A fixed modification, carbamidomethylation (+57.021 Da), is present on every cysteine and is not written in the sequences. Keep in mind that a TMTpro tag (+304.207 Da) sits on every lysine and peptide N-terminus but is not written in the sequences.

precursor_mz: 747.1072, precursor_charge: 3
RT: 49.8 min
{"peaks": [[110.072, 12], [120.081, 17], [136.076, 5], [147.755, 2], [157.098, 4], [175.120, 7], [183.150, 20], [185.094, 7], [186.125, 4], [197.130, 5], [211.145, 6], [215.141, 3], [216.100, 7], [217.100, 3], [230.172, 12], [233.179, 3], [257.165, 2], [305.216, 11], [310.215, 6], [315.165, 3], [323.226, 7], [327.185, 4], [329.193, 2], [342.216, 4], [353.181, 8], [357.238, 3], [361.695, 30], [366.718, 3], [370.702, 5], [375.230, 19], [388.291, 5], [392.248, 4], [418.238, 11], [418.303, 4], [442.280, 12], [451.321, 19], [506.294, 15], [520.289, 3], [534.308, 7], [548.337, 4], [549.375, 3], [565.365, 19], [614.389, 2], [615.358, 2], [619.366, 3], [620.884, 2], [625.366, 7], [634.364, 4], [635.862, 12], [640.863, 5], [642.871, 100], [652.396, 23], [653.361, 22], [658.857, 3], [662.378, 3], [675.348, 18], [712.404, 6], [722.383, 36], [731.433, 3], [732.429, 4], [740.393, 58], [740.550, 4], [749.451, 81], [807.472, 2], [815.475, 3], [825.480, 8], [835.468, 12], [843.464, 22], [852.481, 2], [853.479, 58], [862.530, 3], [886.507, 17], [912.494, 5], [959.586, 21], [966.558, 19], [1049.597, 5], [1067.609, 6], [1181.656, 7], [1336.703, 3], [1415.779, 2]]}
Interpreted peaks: y1 +K (451.321), y2 +N (565.365), y3 +S (652.396), y4 +P (749.451), y4 2+ (375.230), y5 +I (862.530), y6 +P (959.586), b1 +S (392.248), b2 +N (506.294), b3 +F (653.361), b4 +S (740.393), b5 +L (853.479), b6 +L (966.558), b7 +T (1067.609), b8 +N (1181.656), y2-NH3 (548.337), y4-H2O (731.433), y4-NH3 (732.429), y4-NH3 2+ (366.718), b4-H2O (722.383), b5-H2O (835.468), b7-H2O (1049.597), a3 (625.366), a5 (825.480), int. PS-CO (157.098), int. PI-CO (183.150), int. PS (185.094), int. VP (197.130), int. PI (211.145), int. LT (215.141), int. TN (216.100), int. VPI (310.215), int. TNV (315.165), immonium F (120.081), intact tag (305.216)
Top candidate: SNFSLLTNVPIPSNK
Certainty: near certain, 99%
Calculated monoisotopic mass: 2238.2869 Da | Backbone bonds with an ion: 14 of 14 | Organism: Mus musculus | Neutral mass: 2238.300 Da

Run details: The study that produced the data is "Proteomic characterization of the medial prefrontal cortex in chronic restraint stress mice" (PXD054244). Derived from Mus musculus. The sample: material: medial prefrontal cortex. Digestion enzyme: trypsin. The instrument used was Orbitrap Fusion Lumos.